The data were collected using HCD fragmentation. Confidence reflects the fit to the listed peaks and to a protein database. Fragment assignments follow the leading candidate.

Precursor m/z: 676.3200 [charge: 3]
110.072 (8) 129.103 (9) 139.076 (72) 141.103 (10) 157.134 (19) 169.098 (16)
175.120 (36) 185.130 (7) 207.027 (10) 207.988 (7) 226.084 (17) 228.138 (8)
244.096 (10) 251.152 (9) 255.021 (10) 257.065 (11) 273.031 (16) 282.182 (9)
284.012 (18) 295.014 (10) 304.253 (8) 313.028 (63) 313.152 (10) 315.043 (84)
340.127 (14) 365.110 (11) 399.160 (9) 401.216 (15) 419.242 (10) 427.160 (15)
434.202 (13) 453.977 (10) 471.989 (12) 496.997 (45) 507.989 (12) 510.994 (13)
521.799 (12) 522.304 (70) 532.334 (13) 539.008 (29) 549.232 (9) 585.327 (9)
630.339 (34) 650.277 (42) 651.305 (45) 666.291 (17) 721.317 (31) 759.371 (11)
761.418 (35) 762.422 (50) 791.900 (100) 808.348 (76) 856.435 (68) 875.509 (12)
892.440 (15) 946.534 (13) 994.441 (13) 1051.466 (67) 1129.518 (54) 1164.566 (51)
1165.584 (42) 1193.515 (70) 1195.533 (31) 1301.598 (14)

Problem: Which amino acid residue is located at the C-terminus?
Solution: That is glycine (G).

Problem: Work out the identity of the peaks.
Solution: 110.072 [imm. H], 226.084 [b2-H2O], 244.096 [b2], 282.182 [int(PAL)], 340.127 [b3-H2O], 419.242 [int(PALH)], 427.160 [b4-H2O], 434.202 [y4], 549.232 [y5], 650.277 [y6], 651.305 [y13²⁺], 721.317 [y7], 791.900 [y16²⁺], 808.348 [y8], 892.440 [y18²⁺], 994.441 [y10], 1051.466 [y11], 1164.566 [y12], 1301.598 [y13]

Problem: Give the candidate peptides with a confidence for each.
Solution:
- ENNSPALHIGSVSATDRDSG: probable, 90%

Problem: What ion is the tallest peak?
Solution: You are looking at y16²⁺ at m/z 791.900, which corresponds to the last 16 residues (PALHIGSVSATDRDSG), charge 2+.